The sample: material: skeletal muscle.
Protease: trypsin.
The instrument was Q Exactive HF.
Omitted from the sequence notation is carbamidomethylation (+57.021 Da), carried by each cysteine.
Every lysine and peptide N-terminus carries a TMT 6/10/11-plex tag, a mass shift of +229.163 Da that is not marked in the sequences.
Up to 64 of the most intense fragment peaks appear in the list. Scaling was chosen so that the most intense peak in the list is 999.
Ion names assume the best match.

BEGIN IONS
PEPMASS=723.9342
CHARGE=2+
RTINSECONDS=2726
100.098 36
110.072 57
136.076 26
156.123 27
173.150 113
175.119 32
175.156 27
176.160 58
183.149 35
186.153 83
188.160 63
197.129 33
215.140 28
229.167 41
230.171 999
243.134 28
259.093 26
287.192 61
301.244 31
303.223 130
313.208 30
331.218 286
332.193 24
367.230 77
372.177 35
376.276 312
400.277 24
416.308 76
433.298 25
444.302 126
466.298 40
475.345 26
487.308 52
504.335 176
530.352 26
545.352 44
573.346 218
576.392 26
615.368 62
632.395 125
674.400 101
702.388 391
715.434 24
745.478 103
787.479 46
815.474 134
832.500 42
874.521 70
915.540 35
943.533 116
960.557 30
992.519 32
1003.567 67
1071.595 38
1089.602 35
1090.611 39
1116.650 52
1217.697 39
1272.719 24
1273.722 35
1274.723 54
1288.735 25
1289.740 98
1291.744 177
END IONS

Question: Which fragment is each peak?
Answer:
| m/z | ion |
|---|---|
| 230.171 | cleaved tag |
| 702.388 | b4+ |
| 376.276 | y1+ |
| 331.218 | b1+ |
| 573.346 | b3+ |
| 504.335 | y2+ |
| 815.474 | b5+ |
| 303.223 | a1+ |
| 444.302 | b2+ |
| 632.395 | y3+ |
| 943.533 | b6+ |
| 745.478 | y4+ |
| 416.308 | a2+ |
| 874.521 | y5+ |
| 1003.567 | y6+ |
| 615.368 | y3-NH3+ |
| 487.308 | y2-NH3+ |
| 1116.650 | y7+ |
| 787.479 | a5+ |
| 545.352 | a3+ |
| 1071.595 | b7+ |
| 915.540 | a6+ |
| 372.177 | int. IEE |
| 215.140 | int. IE-CO |
| 243.134 | int. IE |
| 259.093 | int. EE |

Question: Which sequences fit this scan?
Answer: {"TIEELQQK": 0.99}

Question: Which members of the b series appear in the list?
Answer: b1, b2, b3, b4, b5, b6 and b7.

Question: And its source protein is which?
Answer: Keratin, type I cuticular Ha1 (Krt31, Q61765), residues 109 to 116 (other genes whose proteins hold it: 6).

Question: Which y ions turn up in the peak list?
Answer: y1, y2, y3, y4, y5, y6 and y7.

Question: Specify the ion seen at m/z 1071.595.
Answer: The ion b7+ accounts for m/z 1071.595: the first 7 residues (TIEELQQ), charge 1+.